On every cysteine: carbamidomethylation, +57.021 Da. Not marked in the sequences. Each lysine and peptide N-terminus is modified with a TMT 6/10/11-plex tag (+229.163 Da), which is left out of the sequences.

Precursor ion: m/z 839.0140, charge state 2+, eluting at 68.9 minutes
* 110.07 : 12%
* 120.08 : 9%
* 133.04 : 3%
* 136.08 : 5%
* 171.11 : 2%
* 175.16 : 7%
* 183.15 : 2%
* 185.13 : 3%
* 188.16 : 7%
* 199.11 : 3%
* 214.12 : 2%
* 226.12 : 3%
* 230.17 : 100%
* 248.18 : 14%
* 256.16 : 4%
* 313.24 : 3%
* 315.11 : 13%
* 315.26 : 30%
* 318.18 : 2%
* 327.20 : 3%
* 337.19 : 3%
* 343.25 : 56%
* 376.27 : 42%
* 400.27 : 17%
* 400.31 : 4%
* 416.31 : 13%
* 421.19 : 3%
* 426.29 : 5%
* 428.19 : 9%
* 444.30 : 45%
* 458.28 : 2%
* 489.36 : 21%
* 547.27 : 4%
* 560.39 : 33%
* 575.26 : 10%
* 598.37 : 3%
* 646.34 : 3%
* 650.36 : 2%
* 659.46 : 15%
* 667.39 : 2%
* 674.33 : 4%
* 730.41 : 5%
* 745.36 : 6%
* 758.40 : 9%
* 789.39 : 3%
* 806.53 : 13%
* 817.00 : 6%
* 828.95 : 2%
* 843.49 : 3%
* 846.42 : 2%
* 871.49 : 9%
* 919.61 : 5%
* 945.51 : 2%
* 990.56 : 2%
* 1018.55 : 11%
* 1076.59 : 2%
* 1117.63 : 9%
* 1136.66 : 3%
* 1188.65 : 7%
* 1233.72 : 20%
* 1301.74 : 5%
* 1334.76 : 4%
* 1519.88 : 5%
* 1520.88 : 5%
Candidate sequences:
1. LTPGCLFVALK, firm
Modifications: only the fixed ones
Calculated mass: 1676.0101 Da
Backbone bonds with an ion: 10 of 10
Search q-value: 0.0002
Annotated peaks:
- 120.08: immonium F
- 133.04: immonium C(cam)
- 171.11: internal VA
- 185.13: internal AL
- 199.11: internal TP
- 230.17: intact tag
- 315.11: internal PGC
- 315.26: a1
- 318.18: internal FVA
- 343.25: b1
- 376.27: y1
- 416.31: a2
- 421.19: internal CLF
- 426.29: b2-18
- 428.19: internal PGCL
- 444.30: b2
- 489.36: y2
- 560.39: y3
- 575.26: internal PGCLF
- 598.37: b4
- 659.46: y4
- 674.33: internal PGCLFV
- 730.41: a5
- 758.40: b5
- 806.53: y5
- 843.49: a6
- 871.49: b6
- 919.61: y6
- 990.56: a7
- 1018.55: b7
- 1117.63: b8
- 1136.66: y8
- 1188.65: b9
- 1233.72: y9
- 1301.74: b10
- 1334.76: y10

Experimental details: Protease for the digest: trypsin.